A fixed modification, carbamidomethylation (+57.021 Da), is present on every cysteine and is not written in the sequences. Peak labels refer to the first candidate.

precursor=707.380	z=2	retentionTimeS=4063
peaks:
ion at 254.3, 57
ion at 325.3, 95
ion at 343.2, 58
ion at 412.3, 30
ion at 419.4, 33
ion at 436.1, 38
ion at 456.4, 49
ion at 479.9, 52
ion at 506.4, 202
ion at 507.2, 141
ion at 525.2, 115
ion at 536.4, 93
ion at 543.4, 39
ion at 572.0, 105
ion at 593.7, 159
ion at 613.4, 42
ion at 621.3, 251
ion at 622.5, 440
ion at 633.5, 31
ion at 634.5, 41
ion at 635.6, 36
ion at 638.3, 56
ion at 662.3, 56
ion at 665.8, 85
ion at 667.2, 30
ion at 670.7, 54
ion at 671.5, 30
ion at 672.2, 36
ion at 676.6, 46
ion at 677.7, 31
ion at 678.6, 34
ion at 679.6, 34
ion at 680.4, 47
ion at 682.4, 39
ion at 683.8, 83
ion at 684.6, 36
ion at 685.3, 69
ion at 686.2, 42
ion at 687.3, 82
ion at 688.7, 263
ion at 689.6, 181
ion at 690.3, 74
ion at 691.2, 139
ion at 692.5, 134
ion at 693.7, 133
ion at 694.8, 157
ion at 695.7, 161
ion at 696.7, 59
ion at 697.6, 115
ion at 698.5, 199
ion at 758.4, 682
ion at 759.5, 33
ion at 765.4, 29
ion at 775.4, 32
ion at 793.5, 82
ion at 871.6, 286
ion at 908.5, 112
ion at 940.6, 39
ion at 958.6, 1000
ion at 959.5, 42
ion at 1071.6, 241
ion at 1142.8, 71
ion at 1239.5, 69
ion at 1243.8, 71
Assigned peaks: 958.6 y(8); 758.4 y(6); 622.5 y(11)++; 871.6 y(7); 621.3 y(5); 1071.6 y(9); 506.4 y(4); 698.5 prec-H2O++; 908.5 b(9); 572.0 y(10)++; 325.3 b(4)-H2O; 536.4 y(9)++; 793.5 b(8); 1243.8 y(11); 343.2 b(4); 254.3 b(3)-H2O; 479.9 y(8)++; 456.4 b(5); 959.5 y(8) isotope; 543.4 b(6); 940.6 y(8)-H2O; 419.4 y(3); 759.5 y(6) isotope
Best candidate: AVTAISIHDSMIR [firm]
Modified residues: none; Formula: C60H104N18O19S; Cleavages seen: 9 of 12; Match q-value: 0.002; Protein: Elongator complex protein 2 (ELP2, P42935); Position in protein: 703-715; Residues the ladder does not order: A1-V2, M11-R13

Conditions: The sample was taken from Saccharomyces cerevisiae. Conditions of this sample: run type: fraction series; material: mother cells; time: one synchronized cell cycle from virgin G1 cells; fraction: 16. Cleaved with trypsin. Instrument for these spectra: LTQ Orbitrap. Fragment masses are of low resolution, good to about 0.5 m/z.